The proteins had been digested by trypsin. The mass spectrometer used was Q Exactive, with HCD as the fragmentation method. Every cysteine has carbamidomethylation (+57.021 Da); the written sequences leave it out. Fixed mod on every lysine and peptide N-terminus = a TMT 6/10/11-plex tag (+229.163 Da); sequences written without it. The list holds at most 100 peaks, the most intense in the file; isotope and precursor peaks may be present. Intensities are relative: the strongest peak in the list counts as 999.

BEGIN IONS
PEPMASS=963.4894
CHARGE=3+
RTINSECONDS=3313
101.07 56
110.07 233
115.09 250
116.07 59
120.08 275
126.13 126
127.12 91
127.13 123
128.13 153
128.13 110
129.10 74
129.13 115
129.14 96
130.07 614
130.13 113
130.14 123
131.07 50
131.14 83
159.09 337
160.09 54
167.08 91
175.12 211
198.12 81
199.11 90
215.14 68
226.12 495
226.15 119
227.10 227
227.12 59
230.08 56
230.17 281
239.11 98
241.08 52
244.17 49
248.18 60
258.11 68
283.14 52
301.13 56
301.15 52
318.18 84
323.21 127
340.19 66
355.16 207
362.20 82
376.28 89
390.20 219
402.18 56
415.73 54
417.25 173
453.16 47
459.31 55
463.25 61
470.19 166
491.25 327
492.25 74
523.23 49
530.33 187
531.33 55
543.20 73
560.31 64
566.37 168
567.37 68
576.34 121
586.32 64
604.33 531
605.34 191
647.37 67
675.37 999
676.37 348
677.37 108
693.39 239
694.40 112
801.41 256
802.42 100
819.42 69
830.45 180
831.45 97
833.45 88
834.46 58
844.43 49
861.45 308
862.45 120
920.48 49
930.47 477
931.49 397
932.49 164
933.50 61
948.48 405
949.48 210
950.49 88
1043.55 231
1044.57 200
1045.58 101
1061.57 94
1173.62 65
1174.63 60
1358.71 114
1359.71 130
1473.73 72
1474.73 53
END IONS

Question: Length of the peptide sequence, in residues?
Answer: Peptide length = 23 residues.

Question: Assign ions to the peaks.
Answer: {"175.12": "y1 +R", "318.18": "y2 +E(+14.02)", "417.25": "y3 +V", "530.33": "y4 +I", "693.39": "y5 +Y", "830.45": "y6 +H", "415.73": "y6++", "1173.62": "y9 +EIT", "1358.71": "y12 +GGA", "1473.73": "y13 +D", "390.20": "b1 +C", "491.25": "b2 +T", "604.33": "b3 +L", "675.37": "b4 +A", "861.45": "b5 +W", "948.48": "b6 +S", "1061.57": "b7 +L", "301.15": "y2-NH3", "586.32": "b3-H2O", "930.47": "b6-H2O", "1043.55": "b7-H2O", "362.20": "a1", "463.25": "a2", "576.34": "a3", "647.37": "a4", "833.45": "a5", "920.48": "a6", "198.12": "int(PQ-CO)", "215.14": "int(TL)", "226.12": "int(PQ)", "230.08": "int(DGG)", "239.11": "int(TH)", "258.11": "int(QE)", "301.13": "int(HY)", "355.16": "int(PQE)", "402.18": "int(THY)", "470.19": "int(PQED)", "101.07": "Q immonium", "110.07": "H immonium", "159.09": "W immonium", "230.17": "whole tag", "126.13": "reporter", "127.12": "reporter", "127.13": "reporter", "128.13": "reporter", "128.13": "reporter", "129.13": "reporter", "129.14": "reporter", "130.13": "reporter", "130.14": "reporter", "131.14": "reporter", "160.09": "W immonium 13C", "227.12": "int(PQ) 13C", "492.25": "b2 13C", "531.33": "y4 13C", "605.34": "b3 13C", "676.37": "b4 13C", "677.37": "b4 13C2", "694.40": "y5 13C", "831.45": "y6 13C", "834.46": "a5 13C", "862.45": "b5 13C", "949.48": "b6 13C", "950.49": "b6 13C2", "1174.63": "y9 13C", "1359.71": "y12 13C", "1474.73": "y13 13C"}

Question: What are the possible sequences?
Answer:
  CTLAWSLPQEDGGAEITHYIVE(+14.02)R [90%]

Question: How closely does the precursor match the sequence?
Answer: m/z (calc) = 963.4865; error = +3.0 ppm.

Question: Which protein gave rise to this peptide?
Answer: Titin (Ttn, A2ASS6), residues 30946 to 30968.

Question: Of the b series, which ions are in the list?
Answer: b1, b2, b3, b4, b5, b6 and b7.